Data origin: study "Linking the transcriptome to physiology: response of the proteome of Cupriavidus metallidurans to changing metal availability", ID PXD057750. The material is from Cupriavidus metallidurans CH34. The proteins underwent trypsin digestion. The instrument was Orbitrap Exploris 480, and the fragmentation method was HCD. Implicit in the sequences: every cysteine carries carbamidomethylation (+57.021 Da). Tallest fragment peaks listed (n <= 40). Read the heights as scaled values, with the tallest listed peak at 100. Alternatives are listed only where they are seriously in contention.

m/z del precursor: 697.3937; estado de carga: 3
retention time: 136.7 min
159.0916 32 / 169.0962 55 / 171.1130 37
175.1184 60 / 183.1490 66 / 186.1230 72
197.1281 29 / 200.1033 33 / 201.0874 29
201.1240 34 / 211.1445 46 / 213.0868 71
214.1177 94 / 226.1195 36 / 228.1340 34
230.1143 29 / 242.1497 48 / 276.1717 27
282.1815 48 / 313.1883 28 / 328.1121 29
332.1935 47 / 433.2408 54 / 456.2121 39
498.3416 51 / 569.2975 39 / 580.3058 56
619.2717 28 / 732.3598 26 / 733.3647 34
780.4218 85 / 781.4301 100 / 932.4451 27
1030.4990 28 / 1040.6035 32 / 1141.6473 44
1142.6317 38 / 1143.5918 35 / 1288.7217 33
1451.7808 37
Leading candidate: VNLGVGVYFTDEGKIPLLR (probable)
Chemical formula: C97H156N24O27
Monoisotopic mass: 2089.1572 Da
Source protein: Aminotransferase (tyrB, Q1LPM2)
Taxon: Cupriavidus metallidurans
Assigned peaks:
214.1177 → b2
186.1230 → a2
175.1184 → y1
498.3416 → y4
1141.6473 → y10
1451.7808 → y12
1288.7217 → y11
1040.6035 → y9
313.1883 → internal GVGV